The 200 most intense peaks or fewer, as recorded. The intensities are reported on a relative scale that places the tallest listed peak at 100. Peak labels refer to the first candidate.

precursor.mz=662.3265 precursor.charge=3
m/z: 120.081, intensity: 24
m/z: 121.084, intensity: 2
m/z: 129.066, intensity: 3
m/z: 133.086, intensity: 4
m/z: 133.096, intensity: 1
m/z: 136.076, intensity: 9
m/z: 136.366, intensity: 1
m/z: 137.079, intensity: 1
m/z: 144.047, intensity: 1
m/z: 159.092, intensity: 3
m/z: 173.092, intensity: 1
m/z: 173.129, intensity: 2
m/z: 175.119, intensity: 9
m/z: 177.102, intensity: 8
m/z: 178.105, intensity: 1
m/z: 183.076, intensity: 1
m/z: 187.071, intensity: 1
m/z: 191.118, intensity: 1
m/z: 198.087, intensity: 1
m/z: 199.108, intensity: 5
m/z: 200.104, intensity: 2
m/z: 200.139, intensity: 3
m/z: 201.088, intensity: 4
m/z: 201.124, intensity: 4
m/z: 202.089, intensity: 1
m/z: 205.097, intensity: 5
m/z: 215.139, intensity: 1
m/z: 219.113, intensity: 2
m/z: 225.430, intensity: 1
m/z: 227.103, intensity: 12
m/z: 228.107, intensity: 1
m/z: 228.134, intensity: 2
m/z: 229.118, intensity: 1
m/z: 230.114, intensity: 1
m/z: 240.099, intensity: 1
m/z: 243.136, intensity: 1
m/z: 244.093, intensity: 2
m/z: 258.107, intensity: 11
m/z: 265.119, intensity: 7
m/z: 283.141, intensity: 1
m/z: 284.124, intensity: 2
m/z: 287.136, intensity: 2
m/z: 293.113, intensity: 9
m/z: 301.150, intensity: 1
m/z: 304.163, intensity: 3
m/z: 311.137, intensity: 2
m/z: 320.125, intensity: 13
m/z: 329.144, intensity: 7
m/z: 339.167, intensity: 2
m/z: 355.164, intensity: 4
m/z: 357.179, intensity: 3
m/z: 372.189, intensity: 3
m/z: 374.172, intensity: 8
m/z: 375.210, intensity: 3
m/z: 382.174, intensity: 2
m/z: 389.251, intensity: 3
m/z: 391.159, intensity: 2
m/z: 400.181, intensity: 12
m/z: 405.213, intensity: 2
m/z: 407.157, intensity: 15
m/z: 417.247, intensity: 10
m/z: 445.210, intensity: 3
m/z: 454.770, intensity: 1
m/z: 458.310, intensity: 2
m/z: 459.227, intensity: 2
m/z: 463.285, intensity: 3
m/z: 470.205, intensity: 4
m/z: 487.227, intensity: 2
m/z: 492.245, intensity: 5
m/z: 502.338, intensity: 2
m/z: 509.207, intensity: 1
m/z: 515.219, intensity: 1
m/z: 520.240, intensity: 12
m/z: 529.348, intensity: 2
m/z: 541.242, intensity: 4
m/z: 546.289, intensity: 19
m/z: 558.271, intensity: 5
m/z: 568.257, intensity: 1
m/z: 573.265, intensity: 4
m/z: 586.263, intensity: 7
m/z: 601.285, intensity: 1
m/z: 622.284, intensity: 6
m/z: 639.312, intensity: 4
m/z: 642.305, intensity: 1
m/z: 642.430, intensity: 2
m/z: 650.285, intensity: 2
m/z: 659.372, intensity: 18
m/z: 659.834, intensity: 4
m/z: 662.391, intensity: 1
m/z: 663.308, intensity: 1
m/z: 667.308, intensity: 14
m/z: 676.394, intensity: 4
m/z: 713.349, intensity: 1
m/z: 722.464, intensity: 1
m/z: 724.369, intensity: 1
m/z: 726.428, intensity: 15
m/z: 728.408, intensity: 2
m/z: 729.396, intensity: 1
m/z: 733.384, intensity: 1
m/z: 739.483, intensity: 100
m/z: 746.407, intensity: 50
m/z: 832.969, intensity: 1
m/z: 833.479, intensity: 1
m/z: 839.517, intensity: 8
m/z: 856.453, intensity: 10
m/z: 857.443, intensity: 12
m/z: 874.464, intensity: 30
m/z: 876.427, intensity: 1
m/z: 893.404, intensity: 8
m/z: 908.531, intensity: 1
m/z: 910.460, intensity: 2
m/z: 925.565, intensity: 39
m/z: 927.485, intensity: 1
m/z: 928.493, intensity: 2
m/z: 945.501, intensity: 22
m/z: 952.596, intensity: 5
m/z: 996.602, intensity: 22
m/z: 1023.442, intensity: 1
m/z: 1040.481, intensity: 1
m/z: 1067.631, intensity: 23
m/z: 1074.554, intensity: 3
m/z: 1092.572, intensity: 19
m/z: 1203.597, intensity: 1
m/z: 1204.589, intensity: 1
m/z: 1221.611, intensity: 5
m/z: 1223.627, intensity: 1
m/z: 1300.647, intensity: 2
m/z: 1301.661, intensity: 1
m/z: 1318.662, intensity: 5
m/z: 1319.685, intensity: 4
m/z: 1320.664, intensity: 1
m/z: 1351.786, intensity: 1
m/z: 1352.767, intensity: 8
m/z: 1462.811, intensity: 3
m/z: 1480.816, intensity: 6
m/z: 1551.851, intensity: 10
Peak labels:
175.119  y1 +R
304.163  y2 +E
417.247  y3 +L
546.289  y4 +E
659.372  y5 +L
746.407  y6 +S
874.464  y7 +Q
945.501  y8 +A
1092.572  y9 +F
1221.611  y10 +E
1318.662  y11 +P
659.834  y11^2
293.113  b2 +YE
407.157  b3 +N
520.240  b4 +L
667.308  b5 +F
893.404  b7 +PE
1040.481  b8 +F
287.136  y2-17
856.453  y7-18
857.443  y7-17
927.485  y8-18
1074.554  y9-18
1203.597  y10-18
1300.647  y11-18
724.369  y12-18^2
650.285  b5-17
1023.442  b8-17
265.119  a2
492.245  a4
639.312  a5
173.129  int SL-28
191.118  int FA-28
199.108  int PE-28
200.104  int AQ
200.139  int NL-28
201.124  int SL
215.139  int LE-28
219.113  int FA
227.103  int PE
228.134  int NL
243.136  int LE
244.093  int EN
339.167  int ENL-18
357.179  int ENL
374.172  int FPE
445.210  int PEFA
573.265  int PEFAQ
120.081  immonium F
136.076  immonium Y
121.084  immonium F isotope
137.079  immonium Y isotope
228.107  int PE isotope
1301.661  y11-18 isotope
Candidate peptides:
  YENLFPEFAQSLELER | firm
Mods: none; Elemental formula: C91H133N21O29; Calculated monoisotopic mass: 1983.9578 Da; Order not fixed by the main ion series: Y1-E2

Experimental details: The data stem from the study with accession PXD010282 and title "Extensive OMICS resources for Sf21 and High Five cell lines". Species listed for the study: Spodoptera frugiperda and Trichoplusia ni. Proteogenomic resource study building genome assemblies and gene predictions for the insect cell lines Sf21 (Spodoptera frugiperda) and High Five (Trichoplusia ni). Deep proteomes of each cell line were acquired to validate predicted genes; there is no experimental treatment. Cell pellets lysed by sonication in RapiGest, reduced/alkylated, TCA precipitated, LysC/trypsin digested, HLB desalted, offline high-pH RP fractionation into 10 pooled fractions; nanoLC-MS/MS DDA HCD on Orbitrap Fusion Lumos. Sample details: strain: High Five; material: cells; extract: tryptic peptides, high pH reversed-phase prefractionated; method: MaxQuant Andromeda peak list, HCD FTMS. Protein digestion was performed with trypsin. These are deconvoluted peaks, so an ion of higher charge, the precursor included, can appear at its 1+ m/z.